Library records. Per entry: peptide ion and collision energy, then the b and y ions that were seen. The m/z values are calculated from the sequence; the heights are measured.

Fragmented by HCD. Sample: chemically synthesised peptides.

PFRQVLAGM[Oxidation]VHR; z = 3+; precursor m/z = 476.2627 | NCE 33
156.593 6 y2^2
175.119 72 y1
206.127 5 y3^2
245.128 5 b2
265.148 38 b4^2
279.644 6 y4^2
308.155 20 y5^2
312.178 28 y2
314.682 84 b5^2
343.674 16 y6^2
371.224 23 b6^2
400.216 3 y7^2
401.230 16 b3
411.246 45 y3
435.253 6 b8^2
529.288 45 b4
558.282 16 y4
591.830 9 y10^2
615.303 59 y5
626.835 5 b11^2
628.357 100 b5
665.364 38 y11^2
686.340 78 y6
741.441 34 b6
799.424 14 y7
812.478 11 b7
869.499 16 b8
1016.535 5 b9

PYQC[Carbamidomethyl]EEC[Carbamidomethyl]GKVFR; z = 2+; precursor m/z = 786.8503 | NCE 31
175.119 17 y1
261.123 48 b2
322.187 24 y2
389.182 42 b3
421.256 20 y3
549.213 7 b4
549.351 6 y4
592.763 16 y9^2
606.372 21 y5
656.792 36 y10^2
678.255 7 b5
738.324 62 y11^2
766.403 30 y6
807.298 7 b6
895.445 39 y7
1024.488 46 y8
1152.445 3 b9
1184.519 100 y9
1251.513 3 b10
1312.577 52 y10
1475.641 20 y11

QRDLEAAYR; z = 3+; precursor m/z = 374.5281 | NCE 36
175.119 99 y1
200.601 7 b3^2
285.167 11 b2
338.182 56 y2
400.194 100 b3
409.219 73 y3
480.257 85 y4
497.259 8 y8^2
513.278 32 b4
609.299 10 y5
642.321 22 b5

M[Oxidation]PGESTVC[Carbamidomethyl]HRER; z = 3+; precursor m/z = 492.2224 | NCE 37
175.119 27 y1
245.095 7 b2
299.164 7 y4^2
304.162 8 y2
379.180 10 y5^2
428.714 13 y6^2
479.238 38 y7^2
522.754 64 y8^2
586.253 2 b10^2
587.275 31 y9^2
597.322 4 y4
615.786 100 y10^2
664.312 69 y11^2
757.352 4 y5
1171.498 2 b10

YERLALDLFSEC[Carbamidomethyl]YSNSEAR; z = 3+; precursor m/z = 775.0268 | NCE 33
175.119 11 y1
246.156 17 y2
293.113 2 b2
375.199 5 y3
413.688 1 y7^2
431.227 10 b7^2
449.214 4 b3
462.231 13 y4
487.769 3 b8^2
493.703 6 y8^2
561.303 1 b9^2
562.298 3 b4
576.274 21 y5
604.819 2 b10^2
633.336 7 b5
663.306 75 y6
675.275 1 y11^2
746.420 11 b6
826.369 60 y7
861.446 100 b7
974.531 60 b8
986.400 51 y8
1115.442 22 y9
1121.599 24 b9
1202.474 38 y10
1208.631 8 b10
1337.674 14 b11
1349.543 5 y11
1497.704 2 b12

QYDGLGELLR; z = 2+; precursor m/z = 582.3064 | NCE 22
175.119 8 y1
288.203 10 y2
292.129 11 b2
350.721 1 y6^2
379.232 1 y7^2
401.287 16 y3
407.156 3 b3
436.745 5 y8^2
464.178 1 b4
518.277 1 y9^2
530.330 9 y4
577.262 5 b5
587.351 100 y5
700.435 7 y6
757.457 14 y7
872.484 27 y8
1035.547 3 y9

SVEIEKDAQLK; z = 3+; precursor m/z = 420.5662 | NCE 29
147.113 31 y1
187.108 44 b2
260.197 19 y2
316.150 6 b3
351.711 14 y6^2
388.255 6 y3
416.232 14 y7^2
459.293 25 y4
472.774 36 y8^2
537.295 100 y9^2
557.293 3 b10^2
574.320 42 y5
586.830 19 y10^2
702.414 36 y6
831.457 50 y7
944.541 6 y8

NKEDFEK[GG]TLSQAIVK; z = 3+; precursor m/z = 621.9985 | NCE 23
147.113 13 y1
243.145 11 b2
246.181 15 y2
359.265 5 y3
372.188 9 b3
430.302 4 y4
487.215 16 b4
503.235 43 b7^2
551.335 28 y9^2
553.759 36 b8^2
558.361 11 y5
610.301 57 b9^2
615.856 5 y10^2
634.283 15 b5
645.393 100 y6
653.817 7 b10^2
689.390 15 y11^2
717.847 4 b11^2
746.904 9 y12^2
753.365 15 b12^2
758.477 55 y7
763.326 32 b6
809.907 21 b13^2
811.425 29 y13^2
859.525 59 y8
875.473 10 y14^2
1005.464 8 b7